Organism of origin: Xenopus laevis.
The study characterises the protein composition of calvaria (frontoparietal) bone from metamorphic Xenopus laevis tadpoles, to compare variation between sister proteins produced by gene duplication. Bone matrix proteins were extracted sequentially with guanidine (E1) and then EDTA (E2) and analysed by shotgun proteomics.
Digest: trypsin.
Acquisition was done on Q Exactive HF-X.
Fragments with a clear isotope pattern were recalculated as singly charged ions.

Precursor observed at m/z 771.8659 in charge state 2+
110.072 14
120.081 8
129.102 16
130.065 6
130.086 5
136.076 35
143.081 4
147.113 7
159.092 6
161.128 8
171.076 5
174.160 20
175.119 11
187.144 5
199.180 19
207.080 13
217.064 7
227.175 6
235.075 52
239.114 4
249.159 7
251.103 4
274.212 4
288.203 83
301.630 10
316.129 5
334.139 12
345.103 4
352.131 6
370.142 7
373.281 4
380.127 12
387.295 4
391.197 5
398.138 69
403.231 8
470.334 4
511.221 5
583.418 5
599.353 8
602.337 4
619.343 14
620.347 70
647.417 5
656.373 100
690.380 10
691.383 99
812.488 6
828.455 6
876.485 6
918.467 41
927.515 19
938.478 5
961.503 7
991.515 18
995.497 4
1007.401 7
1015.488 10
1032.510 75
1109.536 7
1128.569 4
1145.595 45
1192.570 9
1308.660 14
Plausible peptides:
1. M[Oxidation]SYLNFDGPVDLR - confident
Monoisotopic mass: 1541.7184 Da; Intensity explained: 57%; Cleavages seen: 9 of 12; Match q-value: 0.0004; Order taken from the database: M1-S2, F6-D7, P9-V10
Peak assignments:
120.081,imm F
136.076,imm Y
171.076,b2-CH4SO
175.119,y1
207.080,a2
217.064,b2-H2O
235.075,b2
251.103,internal SY
288.203,y2
334.139,b3-CH4SO
370.142,a3
380.127,b3-H2O
391.197,internal YLN
398.138,b3
403.231,y3
511.221,b4
599.353,y5
656.373,y6
918.467,y8
1015.488,y9-NH3
1032.510,y9
1128.569,y10-NH3
1145.595,y10
1308.660,y11